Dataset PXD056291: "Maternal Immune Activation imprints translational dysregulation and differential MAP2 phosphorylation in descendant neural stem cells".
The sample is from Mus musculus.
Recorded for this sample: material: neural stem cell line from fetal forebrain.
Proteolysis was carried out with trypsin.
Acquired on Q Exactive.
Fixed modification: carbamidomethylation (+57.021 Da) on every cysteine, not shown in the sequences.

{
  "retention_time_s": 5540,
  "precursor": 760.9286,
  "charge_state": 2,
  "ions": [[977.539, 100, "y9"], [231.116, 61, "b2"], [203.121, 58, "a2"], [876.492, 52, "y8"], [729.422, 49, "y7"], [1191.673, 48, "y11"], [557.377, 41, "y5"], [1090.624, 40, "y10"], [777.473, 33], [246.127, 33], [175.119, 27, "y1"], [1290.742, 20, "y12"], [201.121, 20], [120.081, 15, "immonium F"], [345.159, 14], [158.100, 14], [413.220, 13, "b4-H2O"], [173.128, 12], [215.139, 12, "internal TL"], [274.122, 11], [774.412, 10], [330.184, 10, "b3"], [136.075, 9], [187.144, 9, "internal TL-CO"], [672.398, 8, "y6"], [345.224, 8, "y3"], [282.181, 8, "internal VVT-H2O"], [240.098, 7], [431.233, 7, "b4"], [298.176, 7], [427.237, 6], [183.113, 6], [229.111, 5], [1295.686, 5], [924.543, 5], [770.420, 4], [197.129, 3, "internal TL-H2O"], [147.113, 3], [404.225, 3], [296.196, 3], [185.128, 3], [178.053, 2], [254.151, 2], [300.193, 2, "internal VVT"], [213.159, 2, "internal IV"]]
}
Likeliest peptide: MVVTLTFGDIVAVR
ID confidence: very high, 99%
Mods: none
Chemical formula: C69H117N17O19S
Mass error: -0.4 ppm
Intensity explained: 73%
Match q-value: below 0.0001
Organism: Mus musculus
Stretches of unproven order: M1-V2, I10-V11, A12-V13
Probable second peptide in the scan: CIALAQLLVEQNFPAIAIHR [z=3] - 274.122 is b2, 345.159 is b3, 770.420 is b7, 777.473 is y7, 924.543 is y8, 1295.686 is y11